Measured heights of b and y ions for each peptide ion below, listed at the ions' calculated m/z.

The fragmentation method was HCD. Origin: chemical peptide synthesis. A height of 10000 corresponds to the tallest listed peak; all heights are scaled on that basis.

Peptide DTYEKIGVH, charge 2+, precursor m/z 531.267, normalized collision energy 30
156.077(10000)(y1) 217.082(3201)(b2) 255.145(800)(y2) 277.176(200)(y5(2+)) 312.167(2900)(y3)
341.698(100)(y6(2+)) 380.145(800)(b3) 423.229(8398)(y7(2+)) 425.251(3101)(y4) 473.753(4500)(y8(2+))
509.188(1100)(b4) 553.346(4600)(y5) 637.283(300)(b5) 682.388(5498)(y6) 750.367(900)(b6)
807.388(1000)(b7) 845.452(5298)(y7) 906.457(1500)(b8)

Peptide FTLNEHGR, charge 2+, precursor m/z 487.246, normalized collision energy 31
175.119(1100)(y1) 232.140(1300)(y2) 249.123(2900)(b2) 306.646(1600)(y5(2+)) 363.188(3101)(y6(2+))
369.199(3601)(y3) 413.712(2800)(y7(2+)) 498.242(2600)(y4) 612.285(9502)(y5) 725.369(10000)(y6)
826.417(3401)(y7)

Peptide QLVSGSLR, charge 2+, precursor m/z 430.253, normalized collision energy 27
175.119(900)(y1) 242.150(1200)(b2) 260.148(200)(y5(2+)) 288.203(300)(y2) 309.682(700)(y6(2+))
341.218(500)(b3) 375.235(600)(y3) 432.257(3999)(y4) 519.289(10000)(y5) 618.357(7598)(y6)
731.441(600)(y7)

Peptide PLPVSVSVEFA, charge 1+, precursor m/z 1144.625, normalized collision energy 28
211.144(3186)(b2) 237.123(439)(y2) 308.197(2966)(b3) 366.166(439)(y3) 407.265(10000)(b4)
494.297(4395)(b5) 552.266(549)(y5) 593.366(4944)(b6) 651.335(439)(y6) 680.398(5713)(b7)
738.367(769)(y7) 779.466(2527)(b8) 908.509(8569)(b9) 934.488(7803)(y9) 1047.572(439)(y10)
1055.577(4175)(b10)

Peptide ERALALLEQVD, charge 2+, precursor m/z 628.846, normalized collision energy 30
134.045(1100)(y1) 233.113(4299)(y2) 286.151(200)(b2) 327.700(600)(b6(2+)) 361.172(900)(y3)
384.242(2500)(b7(2+)) 448.764(3899)(b8(2+)) 470.272(1200)(b4) 490.214(200)(y4) 512.793(900)(b9(2+))
541.309(2000)(b5) 562.327(1100)(b10(2+)) 603.298(300)(y5) 654.393(8501)(b6) 767.477(9902)(b7)
896.520(7100)(b8) 1024.579(10000)(b9)

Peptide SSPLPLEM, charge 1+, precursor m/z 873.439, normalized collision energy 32
150.058(200)(y1) 175.071(100)(b2) 272.124(1200)(b3) 279.101(1899)(y2) 385.208(800)(b4)
392.185(700)(y3) 482.261(300)(b5) 489.238(10000)(y4) 595.345(200)(b6) 602.322(400)(y5)
699.375(1000)(y6) 724.388(200)(b7)

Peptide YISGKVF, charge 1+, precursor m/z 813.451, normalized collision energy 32
277.155(5000)(b2) 393.250(1899)(y3) 421.208(3999)(b4) 537.303(3000)(y5) 549.303(3899)(b5)
648.372(10000)(b6) 650.387(1200)(y6)

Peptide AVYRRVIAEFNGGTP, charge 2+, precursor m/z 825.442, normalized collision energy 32
116.071(5000)(y1) 217.118(2142)(y2) 529.809(10000)(b9(2+)) 603.343(3572)(b10(2+)) 646.378(1428)(b5)
660.365(1428)(b11(2+)) 688.875(714)(b12(2+)) 717.386(2142)(b13(2+)) 767.910(2856)(b14(2+))

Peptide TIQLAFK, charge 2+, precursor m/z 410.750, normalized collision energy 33
147.113(10000)(y1) 215.139(3501)(b2) 294.181(3899)(y2) 365.218(3701)(y3) 478.302(3000)(y4)
606.361(7500)(y5) 719.445(1000)(y6)

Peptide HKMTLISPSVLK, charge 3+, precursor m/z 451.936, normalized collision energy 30
147.113(1200)(y1) 260.197(1700)(y2) 266.161(1300)(b2) 272.179(2900)(y5(2+)) 306.170(1000)(b5(2+))
315.695(1100)(y6(2+)) 359.265(800)(y3) 362.712(300)(b6(2+)) 372.237(200)(y7(2+)) 397.202(500)(b3)
406.228(300)(b7(2+)) 446.297(1700)(y4) 454.755(200)(b8(2+)) 498.249(700)(b4) 543.350(7300)(y5)
611.333(3501)(b5) 630.382(10000)(y6) 724.417(600)(b6) 743.466(2700)(y7) 811.449(400)(b7)
856.550(200)(y8)

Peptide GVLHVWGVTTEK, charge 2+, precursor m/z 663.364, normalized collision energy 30
147.113(1899)(y1) 157.097(1100)(b2) 270.181(700)(b3) 276.155(1200)(y2) 377.203(1500)(y3)
407.240(4900)(b4) 460.248(300)(y8(2+)) 475.266(300)(b9(2+)) 478.251(2000)(y4) 506.309(5601)(b5)
528.777(8101)(y9(2+)) 577.319(600)(y5) 585.319(4399)(y10(2+)) 634.341(3101)(y6) 692.388(1300)(b6)
749.409(700)(b7) 820.420(10000)(y7) 848.478(1400)(b8) 919.488(6899)(y8) 949.525(400)(b9)
1056.547(2700)(y9) 1169.631(700)(y10) 1179.616(300)(b11)

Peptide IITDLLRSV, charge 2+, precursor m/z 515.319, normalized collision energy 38
118.086(200)(y1) 205.118(200)(y2) 227.175(1300)(b2) 328.223(200)(b3) 361.219(500)(y3)
443.250(200)(b4) 474.303(1000)(y4) 587.388(4099)(y5) 702.414(1600)(y6) 803.462(10000)(y7)
916.546(1600)(y8)

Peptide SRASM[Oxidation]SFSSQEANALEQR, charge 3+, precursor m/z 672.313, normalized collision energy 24
158.092(200)(b3(2+)) 175.119(1500)(y1) 244.140(500)(b2) 303.178(3000)(y2) 308.674(200)(y5(2+))
315.178(200)(b3) 318.642(600)(b6(2+)) 365.696(500)(y6(2+)) 392.176(1400)(b7(2+)) 401.214(500)(y7(2+))
402.210(200)(b4) 432.220(6099)(y3) 435.692(2500)(b8(2+)) 465.736(500)(y8(2+)) 479.208(500)(b9(2+))
529.765(1100)(y9(2+)) 543.238(2200)(b10(2+)) 545.304(7598)(y4) 549.245(1600)(b5) 573.281(1000)(y10(2+))
607.759(7300)(b11(2+)) 616.341(5098)(y5) 636.277(3000)(b6) 643.278(2700)(b12(2+)) 700.299(1700)(b13(2+))
730.384(10000)(y6) 735.818(6899)(b14(2+)) 783.345(5898)(b7) 792.360(600)(b15(2+)) 801.421(9702)(y7)
807.365(200)(y14(2+)) 856.881(300)(b16(2+)) 870.377(4600)(b8) 930.464(6201)(y8) 957.409(2800)(b9)
1058.522(1400)(y9) 1085.468(1801)(b10) 1145.555(1000)(y10) 1214.511(900)(b11) 1232.587(1100)(y11)
1285.548(700)(b12)

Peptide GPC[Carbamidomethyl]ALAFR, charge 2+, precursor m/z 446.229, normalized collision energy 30
155.081(2500)(b2) 175.119(1600)(y1) 315.112(2800)(b3) 322.187(800)(y2) 369.192(300)(y6(2+))
386.149(800)(b4) 393.224(3701)(y3) 417.718(3401)(y7(2+)) 506.309(5698)(y4) 577.346(9199)(y5)
737.376(10000)(y6)